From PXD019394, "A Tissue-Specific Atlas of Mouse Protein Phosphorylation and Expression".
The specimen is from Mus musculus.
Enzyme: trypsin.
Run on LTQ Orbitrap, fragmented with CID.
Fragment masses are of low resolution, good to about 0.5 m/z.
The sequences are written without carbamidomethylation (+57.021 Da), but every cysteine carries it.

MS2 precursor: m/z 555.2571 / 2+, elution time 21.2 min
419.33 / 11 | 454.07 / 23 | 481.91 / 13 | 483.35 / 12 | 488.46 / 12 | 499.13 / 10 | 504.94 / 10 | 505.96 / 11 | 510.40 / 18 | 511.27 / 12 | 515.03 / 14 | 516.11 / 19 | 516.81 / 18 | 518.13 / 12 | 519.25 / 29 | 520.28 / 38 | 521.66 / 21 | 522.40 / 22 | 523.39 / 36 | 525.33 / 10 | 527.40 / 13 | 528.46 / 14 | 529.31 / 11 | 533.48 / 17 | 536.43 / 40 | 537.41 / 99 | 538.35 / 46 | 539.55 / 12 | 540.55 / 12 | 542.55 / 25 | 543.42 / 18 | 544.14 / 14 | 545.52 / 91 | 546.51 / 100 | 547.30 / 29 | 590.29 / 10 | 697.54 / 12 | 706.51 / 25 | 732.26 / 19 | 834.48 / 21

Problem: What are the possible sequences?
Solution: M[+15.9949]QQWTGTNK
Estimated confidence: secure, 99%
Alternatives: none close

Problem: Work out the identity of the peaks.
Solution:
- y4, 419.33
- y8++, 481.91
- y5, 520.28
- parent-H2O++, 546.51
- b4, 590.29
- y6, 706.51
- y7, 834.48

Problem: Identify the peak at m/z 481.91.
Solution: The peak at m/z 481.91 comes from y8++, that is, the last 8 residues (QQWTGTNK), charge 2+.

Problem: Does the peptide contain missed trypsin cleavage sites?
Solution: No missed cleavages.